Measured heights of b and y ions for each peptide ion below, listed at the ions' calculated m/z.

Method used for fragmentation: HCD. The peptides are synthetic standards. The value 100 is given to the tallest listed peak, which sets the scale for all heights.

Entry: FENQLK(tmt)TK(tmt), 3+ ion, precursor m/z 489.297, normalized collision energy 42
277.118 38 b2
376.276 51 y1
391.161 7 b3
417.794 100 y3²⁺
474.336 75 y4²⁺
477.323 69 y2
538.366 23 y5²⁺
595.387 48 y6²⁺
659.908 11 y7²⁺
834.581 5 y3
947.665 2 y4

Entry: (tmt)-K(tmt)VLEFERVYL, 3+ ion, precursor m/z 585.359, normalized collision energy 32
132.102 20 y1
294.218 65 b1²⁺
295.165 44 y2
343.752 73 b2²⁺
400.294 73 b3²⁺
464.815 100 b4²⁺
538.349 38 b5²⁺
550.335 29 y4
602.871 67 b6²⁺
680.921 7 b7²⁺
826.446 33 y6
955.488 29 y7
1068.572 24 y8
1167.641 15 y9

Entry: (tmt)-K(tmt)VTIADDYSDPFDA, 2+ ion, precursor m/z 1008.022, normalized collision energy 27
352.150 3 y3
449.203 50 y4
564.230 7 y5
587.428 4 b1
601.363 24 b7²⁺
651.262 1 y6
682.895 8 b8²⁺
686.497 3 b2
726.411 7 b9²⁺
783.924 100 b10²⁺
787.544 2 b3
814.325 1 y7
832.451 9 b11²⁺
900.628 4 b4
905.985 9 b12²⁺
963.498 27 b13²⁺
971.665 2 b5
1086.692 4 b6
1201.719 4 b7
1364.783 2 b8
1451.815 2 b9
1566.842 5 b10

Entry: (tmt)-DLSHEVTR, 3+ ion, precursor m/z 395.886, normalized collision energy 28
175.119 25 y1
276.167 15 y2
321.172 34 y5²⁺
341.690 22 b4²⁺
345.197 40 b1
364.688 7 y6²⁺
375.235 55 y3
406.211 18 b5²⁺
421.230 4 y7²⁺
455.745 3 b6²⁺
458.281 39 b2
504.278 100 y4
506.269 3 b7²⁺
545.313 98 b3
641.337 13 y5
682.372 5 b4
728.369 5 y6

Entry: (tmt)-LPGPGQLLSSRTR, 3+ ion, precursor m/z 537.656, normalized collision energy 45
175.119 30 y1
260.154 2 y4²⁺
276.167 9 y2
303.670 3 y5²⁺
343.254 71 b1
360.212 3 y6²⁺
416.754 3 y7²⁺
432.268 1 y3
440.307 7 b2
480.783 2 y8²⁺
497.328 100 b3
509.294 4 y9²⁺
519.300 5 y4
557.820 14 y10²⁺
586.331 17 y11²⁺
606.332 12 y5
634.857 29 y12²⁺
651.403 18 b5
719.416 10 y6
779.461 18 b6
832.500 7 y7
892.545 3 b7
960.559 1 y8
1017.580 4 y9
1114.633 3 y10
1171.654 3 y11

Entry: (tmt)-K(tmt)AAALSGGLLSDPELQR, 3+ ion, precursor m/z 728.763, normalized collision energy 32
175.119 6 y1
294.218 2 b1²⁺
303.178 1 y2
321.682 1 y5²⁺
329.736 3 b2²⁺
365.255 11 b3²⁺
400.773 21 b4²⁺
416.262 7 y3
457.315 22 b5²⁺
500.831 17 b6²⁺
529.342 10 b7²⁺
557.853 42 b8²⁺
587.428 2 b1
614.395 44 b9²⁺
642.357 100 y5
670.937 22 b10²⁺
714.453 7 b11²⁺
757.384 4 y6
771.966 72 b12²⁺
800.539 4 b4
844.416 16 y7
885.014 4 b14²⁺
913.624 4 b5
941.556 1 b15²⁺
957.500 11 y8
1000.656 2 b6
1057.677 1 b7
1070.584 2 y9
1114.698 4 b8
1127.605 3 y10
1184.627 6 y11
1227.782 3 b9
1271.659 8 y12
1384.743 3 y13
1455.780 2 y14

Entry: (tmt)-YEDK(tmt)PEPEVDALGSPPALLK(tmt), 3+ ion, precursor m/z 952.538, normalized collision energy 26
376.276 12 y1
385.771 4 y5²⁺
393.234 2 b1
434.297 100 y6²⁺
477.813 4 y7²⁺
489.360 8 y2
497.784 8 b4²⁺
522.276 2 b2
546.310 1 b5²⁺
562.866 2 y9²⁺
602.444 5 y3
610.832 28 b6²⁺
637.303 24 b3
673.481 2 y4
723.879 13 b8²⁺
770.534 16 y5
773.414 13 b9²⁺
818.480 2 y14²⁺
830.927 44 b10²⁺
866.446 30 b11²⁺
867.586 60 y6
922.988 53 b12²⁺
931.527 2 y16²⁺
951.498 27 b13²⁺
954.619 10 y7
995.014 62 b14²⁺
1011.640 26 y8
1043.541 2 b15²⁺
1110.156 12 y17²⁺
1124.724 5 y9
1167.670 1 y18²⁺
1195.761 7 y10
1220.656 2 b6
1240.670 2 b19²⁺
1310.788 3 y11
1635.952 1 y14

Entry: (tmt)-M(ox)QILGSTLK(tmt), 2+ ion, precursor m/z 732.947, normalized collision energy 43
376.276 100 y1
377.206 20 b1
489.360 34 y2
505.264 17 b2
590.407 19 y3
618.348 6 b3
677.440 16 y4
731.432 2 b4
734.461 41 y5
847.545 25 y6
960.629 9 y7
1088.688 5 y8

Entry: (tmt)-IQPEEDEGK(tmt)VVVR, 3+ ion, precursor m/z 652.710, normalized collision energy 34
175.119 37 y1
274.187 3 y2
343.254 33 b1
373.256 5 y3
415.295 4 y5²⁺
443.805 31 y6²⁺
471.313 57 b2
472.324 10 y4
508.327 100 y7²⁺
565.840 21 y8²⁺
630.361 17 y9²⁺
694.883 3 y10²⁺
697.408 13 b4
742.904 20 b9²⁺
743.409 64 y11²⁺
792.438 18 b10²⁺
807.438 16 y12²⁺
826.451 7 b5
841.972 21 b11²⁺
886.604 2 y6
891.506 19 b12²⁺
941.478 24 b6
1015.646 3 y7
1070.520 3 b7
1485.811 3 y11

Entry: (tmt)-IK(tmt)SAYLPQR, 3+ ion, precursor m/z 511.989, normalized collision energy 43
175.119 100 y1
200.619 1 y3²⁺
257.161 2 y4²⁺
303.178 3 y2
343.254 15 b1
350.760 8 b2²⁺
394.276 19 b3²⁺
400.230 24 y3
429.794 64 b4²⁺
511.326 67 b5²⁺
513.314 7 y4
567.868 18 b6²⁺
596.356 9 y8²⁺
616.394 2 b7²⁺
676.378 5 y5
747.415 4 y6
787.544 1 b3
834.447 7 y7
858.581 3 b4
1021.645 3 b5

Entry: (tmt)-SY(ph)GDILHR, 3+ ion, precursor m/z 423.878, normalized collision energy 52
156.593 9 y2²⁺
175.119 100 y1
213.135 1 y3²⁺
312.178 38 y2
317.202 68 b1
425.262 20 y3
538.346 1 y4
560.232 12 b2
617.253 10 b3
732.280 12 b4

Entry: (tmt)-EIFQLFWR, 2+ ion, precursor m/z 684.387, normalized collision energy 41
175.119 72 y1
359.213 71 b1
361.198 10 y2
472.297 60 b2
508.267 9 y3
619.365 59 b3
621.351 10 y4
747.424 100 b4
749.409 12 y5
860.508 41 b5
896.478 17 y6
1007.576 8 b6
1009.562 27 y7

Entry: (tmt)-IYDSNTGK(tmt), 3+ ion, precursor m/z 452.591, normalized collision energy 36
376.276 41 y1
433.297 100 y2
506.318 35 b2
534.345 56 y3
621.345 44 b3
648.388 15 y4
708.377 6 b4
735.420 4 y5
822.419 5 b5

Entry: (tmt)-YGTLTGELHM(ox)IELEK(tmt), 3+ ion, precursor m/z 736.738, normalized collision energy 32
376.276 76 y1
393.234 4 b1
505.318 48 y2
551.303 5 b3
572.815 35 y7²⁺
601.324 100 b9²⁺
618.402 59 y3
629.357 29 y8²⁺
664.387 10 b4
674.842 85 b10²⁺
722.389 17 y10²⁺
731.384 37 b11²⁺
747.445 84 y4
765.434 15 b5
795.905 28 b12²⁺
822.456 11 b6
852.447 9 b13²⁺
860.529 84 y5
951.498 84 b7
1007.564 22 y6
1064.583 94 b8
1201.641 6 b9